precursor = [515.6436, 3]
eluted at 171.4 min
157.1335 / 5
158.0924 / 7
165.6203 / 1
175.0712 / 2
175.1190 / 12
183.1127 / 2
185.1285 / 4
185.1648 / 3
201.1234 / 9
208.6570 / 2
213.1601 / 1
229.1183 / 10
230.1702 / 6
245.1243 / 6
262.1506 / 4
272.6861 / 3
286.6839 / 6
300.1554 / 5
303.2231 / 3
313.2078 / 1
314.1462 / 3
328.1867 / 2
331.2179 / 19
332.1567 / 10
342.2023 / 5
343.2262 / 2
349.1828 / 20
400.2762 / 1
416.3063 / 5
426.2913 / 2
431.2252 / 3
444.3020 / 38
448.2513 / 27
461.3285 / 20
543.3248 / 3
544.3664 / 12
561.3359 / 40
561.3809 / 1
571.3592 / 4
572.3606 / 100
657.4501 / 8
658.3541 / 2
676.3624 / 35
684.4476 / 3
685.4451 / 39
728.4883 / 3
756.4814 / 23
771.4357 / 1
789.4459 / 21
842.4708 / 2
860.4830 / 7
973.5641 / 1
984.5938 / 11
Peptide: [TMT6plex]-TLQLALDLVSSR
How sure: confident
Modified residues: a TMT 6/10/11-plex tag on the N-terminus; Formula: C65[13C]4H122N17[15N]O21; Explained intensity: 91%; Bond coverage: 11 of 11; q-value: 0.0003; Source protein: Coatomer subunit beta (COPB1, P53618); Protein positions: 340-351; Residues whose order the peaks leave open: none
Annotation:
- int. LA-CO, 157.13
- y1-NH3, 158.09
- int. SS, 175.07
- y1, 175.12
- int. LA, 185.13
- int. LV-CO, 185.16
- int. LD-CO, 201.12
- int. LV, 213.16
- int. LD, 229.12
- intact tag, 230.17
- y2-NH3, 245.12
- y2, 262.15
- int. ALD, 300.16
- a1, 303.22
- int. DLV, 328.19
- b1, 331.22
- y3-NH3, 332.16
- int. LDL, 342.20
- y3, 349.18
- a2, 416.31
- b2-H2O, 426.29
- y4-NH3, 431.23
- b2, 444.30
- y4, 448.25
- y5-H2O, 543.32
- a3, 544.37
- y5, 561.34
- b3, 572.36
- a4, 657.45
- y6-H2O, 658.35
- y6, 676.36
- b4, 685.45
- a5, 728.49
- b5, 756.48
- y7-H2O, 771.44
- y7, 789.45
- y8-H2O, 842.47
- y8, 860.48
- y9, 973.56
- b7, 984.59

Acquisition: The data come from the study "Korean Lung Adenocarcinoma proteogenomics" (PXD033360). The specimen is from Homo sapiens. Experimental condition: material: lung tissue; clinical group: never-smoker lung adenocarcinoma without EGFR or ALK alteration; extract: tryptic peptides, high-pH reversed-phase fraction, global proteome; fraction: 23. The peptides result from digestion with trypsin. Spectra were acquired by HCD fragmentation; the instrument was Q Exactive.